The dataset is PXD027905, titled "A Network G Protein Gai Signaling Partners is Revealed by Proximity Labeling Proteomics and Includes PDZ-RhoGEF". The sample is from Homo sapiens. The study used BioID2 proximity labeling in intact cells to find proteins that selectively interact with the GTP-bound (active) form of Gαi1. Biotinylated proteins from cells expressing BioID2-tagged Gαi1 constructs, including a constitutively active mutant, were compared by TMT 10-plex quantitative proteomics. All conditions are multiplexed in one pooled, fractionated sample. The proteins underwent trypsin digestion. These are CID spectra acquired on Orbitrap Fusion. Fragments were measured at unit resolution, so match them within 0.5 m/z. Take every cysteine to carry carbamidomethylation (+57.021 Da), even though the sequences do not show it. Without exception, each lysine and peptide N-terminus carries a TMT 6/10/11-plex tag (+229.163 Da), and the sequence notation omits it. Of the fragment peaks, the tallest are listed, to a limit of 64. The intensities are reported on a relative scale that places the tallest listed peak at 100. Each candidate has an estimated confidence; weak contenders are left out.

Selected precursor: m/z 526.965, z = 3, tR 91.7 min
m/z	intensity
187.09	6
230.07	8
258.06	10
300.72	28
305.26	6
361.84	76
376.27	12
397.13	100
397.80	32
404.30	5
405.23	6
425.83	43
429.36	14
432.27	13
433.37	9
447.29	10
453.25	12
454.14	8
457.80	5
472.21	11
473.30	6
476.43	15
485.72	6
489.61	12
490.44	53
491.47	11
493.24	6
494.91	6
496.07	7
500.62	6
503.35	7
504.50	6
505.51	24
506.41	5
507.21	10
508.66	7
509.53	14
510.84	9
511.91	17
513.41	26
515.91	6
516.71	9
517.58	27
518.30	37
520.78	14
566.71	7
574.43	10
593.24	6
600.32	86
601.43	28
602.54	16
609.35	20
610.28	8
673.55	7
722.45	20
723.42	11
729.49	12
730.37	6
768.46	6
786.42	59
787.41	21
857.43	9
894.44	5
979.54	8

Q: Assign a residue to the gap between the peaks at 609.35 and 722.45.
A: A gap of 113.10 fits leucine or isoleucine (L/I), residue mass 113.08.

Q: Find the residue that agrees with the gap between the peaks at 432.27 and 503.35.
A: A gap of 71.08 fits alanine (A), residue mass 71.04.

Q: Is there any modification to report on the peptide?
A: No reportable modification.

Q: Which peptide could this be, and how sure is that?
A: GPGPALAGEPAGSLR [confident]

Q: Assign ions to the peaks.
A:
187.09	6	?
230.07	8	?
258.06	10	?
300.72	28	y6(2+)
305.26	6	?
361.84	76	b6(2+)
376.27	12	?
397.13	100	b7(2+)
397.80	32	?
404.30	5	?
405.23	6	?
425.83	43	b8(2+)
429.36	14	y9(2+)
432.27	13	y4
433.37	9	?
447.29	10	?
453.25	12	?
454.14	8	?
457.80	5	?
472.21	11	?
473.30	6	?
476.43	15	?
485.72	6	y10(2+)
489.61	12	?
490.44	53	b9(2+)
491.47	11	?
493.24	6	?
494.91	6	?
496.07	7	?
500.62	6	?
503.35	7	y5
504.50	6	?
505.51	24	?
506.41	5	?
507.21	10	?
508.66	7	?
509.53	14	?
510.84	9	?
511.91	17	?
513.41	26	?
515.91	6	?
516.71	9	?
517.58	27	?
518.30	37	?
520.78	14	?
566.71	7	?
574.43	10	b11(2+)
593.24	6	?
600.32	86	y6
601.43	28	y6 iso1
602.54	16	?
609.35	20	b5
610.28	8	b5 iso1
673.55	7	?
722.45	20	b6
723.42	11	b6 iso1
729.49	12	y7
730.37	6	y7 iso1
768.46	6	y8-18
786.42	59	y8
787.41	21	y8 iso1
857.43	9	y9
894.44	5	?
979.54	8	b9